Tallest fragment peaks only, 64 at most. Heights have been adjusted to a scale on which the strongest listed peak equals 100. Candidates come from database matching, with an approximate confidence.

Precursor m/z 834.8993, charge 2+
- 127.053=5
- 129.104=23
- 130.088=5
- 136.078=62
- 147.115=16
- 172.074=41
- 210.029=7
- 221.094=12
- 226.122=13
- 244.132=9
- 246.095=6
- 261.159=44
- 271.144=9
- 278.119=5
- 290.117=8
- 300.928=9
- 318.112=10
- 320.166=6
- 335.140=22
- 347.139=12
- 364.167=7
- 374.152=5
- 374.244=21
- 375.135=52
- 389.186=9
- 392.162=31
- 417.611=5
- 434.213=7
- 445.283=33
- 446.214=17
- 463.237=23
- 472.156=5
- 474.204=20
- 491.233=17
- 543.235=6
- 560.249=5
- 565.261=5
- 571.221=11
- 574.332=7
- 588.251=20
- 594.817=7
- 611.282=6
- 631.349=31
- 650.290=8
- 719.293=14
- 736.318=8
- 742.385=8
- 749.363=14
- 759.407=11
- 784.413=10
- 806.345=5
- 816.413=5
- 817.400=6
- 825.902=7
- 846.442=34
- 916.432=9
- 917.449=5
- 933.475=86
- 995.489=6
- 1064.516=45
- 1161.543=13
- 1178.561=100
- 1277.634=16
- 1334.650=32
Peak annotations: 129.10 (y1-H2O), 130.09 (y1-NH3), 136.08 (imm(Y)), 147.12 (y1), 172.07 (b2), 221.09 (int. YG), 244.13 (y2-NH3), 246.10 (int. NM), 261.16 (y2), 271.14 (int. GVN), 278.12 (int. NY), 318.11 (b3-NH3), 320.17 (int. YGV), 335.14 (b3), 364.17 (a4), 374.15 (b4-H2O), 374.24 (y3), 375.14 (b4-NH3), 392.16 (b4), 445.28 (y4), 463.24 (a5), 474.20 (b5-NH3), 491.23 (b5), 574.33 (y5), 588.25 (b6-NH3), 631.35 (y6), 719.29 (b7-NH3), 736.32 (b7), 742.39 (y7-NH3), 749.36 (y14++), 759.41 (y7), 846.44 (y8), 933.48 (y9), 1064.52 (y10), 1161.54 (y11-NH3), 1178.56 (y11), 1277.63 (y12), 1334.65 (y13)
Likeliest peptide: GNYGVNMSSQGEALNK
Posterior probability: 99%
Modifications: none | Formula: C68H109N21O26S | Mass error: +16.0 ppm | Share of listed intensity explained: 82% | Bonds covered: 14 of 15 | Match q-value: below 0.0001 | Observed mass: 1667.784 Da

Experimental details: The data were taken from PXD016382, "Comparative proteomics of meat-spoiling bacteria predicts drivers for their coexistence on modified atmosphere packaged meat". The sample: material: bacterial cells; medium: meat simulation medium; time: exponential growth phase. Proteins were subjected to digestion with trypsin. Fragmentation by HCD; spectra measured on Q Exactive HF-X.